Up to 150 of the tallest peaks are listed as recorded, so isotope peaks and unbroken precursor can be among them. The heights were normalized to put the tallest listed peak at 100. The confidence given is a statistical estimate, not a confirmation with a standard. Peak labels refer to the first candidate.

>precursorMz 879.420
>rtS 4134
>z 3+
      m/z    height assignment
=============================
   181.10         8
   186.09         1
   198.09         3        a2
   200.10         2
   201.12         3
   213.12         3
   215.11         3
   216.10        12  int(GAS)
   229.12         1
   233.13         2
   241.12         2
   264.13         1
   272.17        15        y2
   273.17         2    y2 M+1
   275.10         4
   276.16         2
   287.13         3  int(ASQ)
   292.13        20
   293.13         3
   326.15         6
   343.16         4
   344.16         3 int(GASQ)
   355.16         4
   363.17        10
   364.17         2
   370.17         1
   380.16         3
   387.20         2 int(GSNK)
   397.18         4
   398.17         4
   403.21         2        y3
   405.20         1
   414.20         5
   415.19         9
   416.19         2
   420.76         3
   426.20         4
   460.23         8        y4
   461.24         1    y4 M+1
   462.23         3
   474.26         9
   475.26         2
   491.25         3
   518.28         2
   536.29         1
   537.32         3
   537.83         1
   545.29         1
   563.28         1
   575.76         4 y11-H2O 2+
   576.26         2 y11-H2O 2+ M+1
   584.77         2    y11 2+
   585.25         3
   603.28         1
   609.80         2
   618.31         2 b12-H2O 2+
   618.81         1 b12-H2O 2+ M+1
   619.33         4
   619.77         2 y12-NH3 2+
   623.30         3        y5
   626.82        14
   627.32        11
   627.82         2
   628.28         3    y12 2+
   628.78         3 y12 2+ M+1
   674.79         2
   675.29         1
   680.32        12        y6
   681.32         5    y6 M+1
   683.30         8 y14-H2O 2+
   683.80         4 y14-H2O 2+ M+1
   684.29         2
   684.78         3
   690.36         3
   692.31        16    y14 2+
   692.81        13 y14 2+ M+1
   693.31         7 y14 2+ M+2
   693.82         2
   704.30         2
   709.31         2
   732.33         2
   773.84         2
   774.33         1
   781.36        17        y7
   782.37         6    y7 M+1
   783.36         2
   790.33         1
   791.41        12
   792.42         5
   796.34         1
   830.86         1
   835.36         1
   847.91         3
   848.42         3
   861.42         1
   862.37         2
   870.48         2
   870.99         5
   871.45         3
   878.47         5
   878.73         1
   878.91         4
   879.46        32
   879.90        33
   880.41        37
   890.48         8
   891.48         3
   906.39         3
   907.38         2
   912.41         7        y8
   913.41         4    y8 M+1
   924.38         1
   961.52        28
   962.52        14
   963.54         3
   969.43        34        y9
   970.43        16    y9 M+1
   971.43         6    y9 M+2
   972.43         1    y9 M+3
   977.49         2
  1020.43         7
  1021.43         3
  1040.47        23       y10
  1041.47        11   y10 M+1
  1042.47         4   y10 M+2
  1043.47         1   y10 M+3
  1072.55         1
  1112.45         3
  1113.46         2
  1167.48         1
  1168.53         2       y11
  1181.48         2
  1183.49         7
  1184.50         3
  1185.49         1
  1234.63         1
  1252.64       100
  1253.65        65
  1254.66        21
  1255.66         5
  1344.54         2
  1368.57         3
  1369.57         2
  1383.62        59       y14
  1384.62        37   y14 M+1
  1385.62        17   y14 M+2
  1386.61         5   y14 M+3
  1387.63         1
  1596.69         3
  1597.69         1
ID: [Gln->pyro-Glu]-QNVIGLQMGSNKGASQAGMTGYGMPR 90%
Modifications: cyclisation to pyroglutamate on the N-terminus | Chemical formula: C109H178N34O36S3 | Explained intensity: 37% | Backbone bonds with an ion: 12 of 25 | Protein match: Transgelin-3 (TAGLN3, Q9UI15) | Organism: Homo sapiens | Order not fixed by the main ion series: Q1-K12, G13-A14, P25-R26

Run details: Source species: Homo sapiens. Sample details: material: glioblastoma cell line cells. The fragments were produced by HCD.